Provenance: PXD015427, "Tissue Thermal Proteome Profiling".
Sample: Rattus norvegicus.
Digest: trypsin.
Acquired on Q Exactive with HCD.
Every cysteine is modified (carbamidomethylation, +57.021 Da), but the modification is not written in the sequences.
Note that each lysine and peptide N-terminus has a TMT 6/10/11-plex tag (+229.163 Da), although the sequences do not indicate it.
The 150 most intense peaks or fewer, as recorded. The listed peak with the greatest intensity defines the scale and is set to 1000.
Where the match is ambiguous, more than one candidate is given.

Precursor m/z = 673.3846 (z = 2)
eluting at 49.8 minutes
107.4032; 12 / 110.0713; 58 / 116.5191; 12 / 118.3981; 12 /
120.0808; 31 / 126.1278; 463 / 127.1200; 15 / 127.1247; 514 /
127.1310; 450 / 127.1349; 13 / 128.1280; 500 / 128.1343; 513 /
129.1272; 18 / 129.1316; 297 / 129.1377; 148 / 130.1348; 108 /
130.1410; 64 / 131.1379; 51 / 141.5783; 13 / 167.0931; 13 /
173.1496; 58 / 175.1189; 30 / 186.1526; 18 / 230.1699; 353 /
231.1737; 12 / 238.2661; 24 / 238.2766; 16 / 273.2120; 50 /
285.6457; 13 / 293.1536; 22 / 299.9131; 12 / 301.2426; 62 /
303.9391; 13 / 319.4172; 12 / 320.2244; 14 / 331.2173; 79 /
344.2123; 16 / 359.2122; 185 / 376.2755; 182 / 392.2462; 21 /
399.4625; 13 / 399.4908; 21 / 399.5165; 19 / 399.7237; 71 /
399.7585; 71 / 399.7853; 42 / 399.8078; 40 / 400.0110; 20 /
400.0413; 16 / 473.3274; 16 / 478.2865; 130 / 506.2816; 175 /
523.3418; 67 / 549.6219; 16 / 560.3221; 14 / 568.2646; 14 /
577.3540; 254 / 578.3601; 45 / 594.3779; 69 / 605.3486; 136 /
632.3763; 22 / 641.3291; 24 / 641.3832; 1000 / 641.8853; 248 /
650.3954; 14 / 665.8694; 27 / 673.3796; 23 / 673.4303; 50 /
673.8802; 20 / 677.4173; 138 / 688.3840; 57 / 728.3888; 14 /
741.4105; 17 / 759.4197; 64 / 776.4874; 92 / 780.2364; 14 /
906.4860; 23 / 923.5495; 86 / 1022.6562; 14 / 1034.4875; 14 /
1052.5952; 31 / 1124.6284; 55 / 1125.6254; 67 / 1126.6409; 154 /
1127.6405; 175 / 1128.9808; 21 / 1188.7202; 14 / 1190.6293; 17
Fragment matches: 376.2755: y1; 523.3418: y2; 594.3779: y3; 741.4105: y4; 359.2122: b1; 506.2816: b2; 605.3486: b3; 677.4173: y4-CH4SO; 776.4874: y5-CH4SO; 923.5495: y6-CH4SO; 688.3840: b4-CH4SO; 759.4197: b5-CH4SO; 906.4860: b6-CH4SO; 331.2173: a1; 478.2865: a2; 577.3540: a3; 641.3832: parent-CH4SO^2+; 673.3796: parent^2+; 120.0808: imm F; 230.1699: intact tag; 126.1278: tag reporter; 127.1200: tag reporter; 127.1247: tag reporter; 127.1310: tag reporter; 127.1349: tag reporter; 128.1280: tag reporter; 128.1343: tag reporter; 129.1272: tag reporter; 129.1316: tag reporter; 129.1377: tag reporter; 130.1348: tag reporter; 130.1410: tag reporter; 131.1379: tag reporter; 231.1737: intact tag iso1; 578.3601: a3 iso1; 641.8853: parent-CH4SO^2+ iso1; 673.8802: parent^2+ iso1
Putative peptide: EFVM(ox)AFK
Probability: 99%
Theoretical neutral mass: 1344.7517 Da; Explained intensity: 81%; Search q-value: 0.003; Neutral mass: 1344.755 Da; Residues whose order the peaks leave open: none